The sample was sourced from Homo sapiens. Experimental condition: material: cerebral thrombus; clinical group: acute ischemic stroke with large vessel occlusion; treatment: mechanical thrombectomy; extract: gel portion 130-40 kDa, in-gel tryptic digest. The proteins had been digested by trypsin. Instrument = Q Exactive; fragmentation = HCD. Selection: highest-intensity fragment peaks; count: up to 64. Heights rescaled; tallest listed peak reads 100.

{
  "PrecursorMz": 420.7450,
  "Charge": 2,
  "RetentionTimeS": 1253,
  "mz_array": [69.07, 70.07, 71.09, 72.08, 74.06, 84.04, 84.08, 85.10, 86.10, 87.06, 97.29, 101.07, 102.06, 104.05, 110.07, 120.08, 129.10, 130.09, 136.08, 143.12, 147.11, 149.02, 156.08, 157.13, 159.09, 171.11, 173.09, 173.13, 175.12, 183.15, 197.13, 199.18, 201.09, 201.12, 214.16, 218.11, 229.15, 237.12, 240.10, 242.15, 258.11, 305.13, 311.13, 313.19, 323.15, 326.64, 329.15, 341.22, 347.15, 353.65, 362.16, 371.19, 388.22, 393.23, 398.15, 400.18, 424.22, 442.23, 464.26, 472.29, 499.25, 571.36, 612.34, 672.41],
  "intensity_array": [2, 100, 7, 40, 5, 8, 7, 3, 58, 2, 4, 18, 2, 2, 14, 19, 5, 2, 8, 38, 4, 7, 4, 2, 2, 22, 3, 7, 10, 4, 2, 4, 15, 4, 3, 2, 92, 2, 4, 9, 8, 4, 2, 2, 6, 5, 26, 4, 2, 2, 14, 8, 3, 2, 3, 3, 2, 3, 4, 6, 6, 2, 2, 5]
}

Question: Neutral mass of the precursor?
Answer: (m/z − 1.00728) × 2 = 839.475 Da.

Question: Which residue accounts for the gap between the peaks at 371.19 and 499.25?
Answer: The gap amounts to 128.06; the matching residue is glutamine (Q) at residue mass 128.06.

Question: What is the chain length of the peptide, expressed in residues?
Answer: 8 amino acid residues.

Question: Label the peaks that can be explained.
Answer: 229.15 [y2] | 171.11 [b2] | 242.15 [b3] | 371.19 [b4] | 499.25 [b5] | 612.34 [b6] | 143.12 [a2] | 214.16 [a3] | 173.09 [internal AE-28] | 201.09 [internal AE] | 240.10 [internal EQ-18] | 258.11 [internal EQ] | 311.13 [internal AEQ-18] | 329.15 [internal AEQ] | 442.23 [internal AEQI] | 70.07 [immonium P] | 72.08 [immonium V] | 84.04 [immonium E-18] | 86.10 [immonium L/I] | 101.07 [immonium Q] | 102.06 [immonium E]

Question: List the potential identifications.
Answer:
  AVAEQIPL, 90%

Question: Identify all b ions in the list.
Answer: b2, b3, b4, b5 and b6.

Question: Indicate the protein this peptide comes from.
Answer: Talin-1 (TLN1, Q9Y490), residues 958 to 965.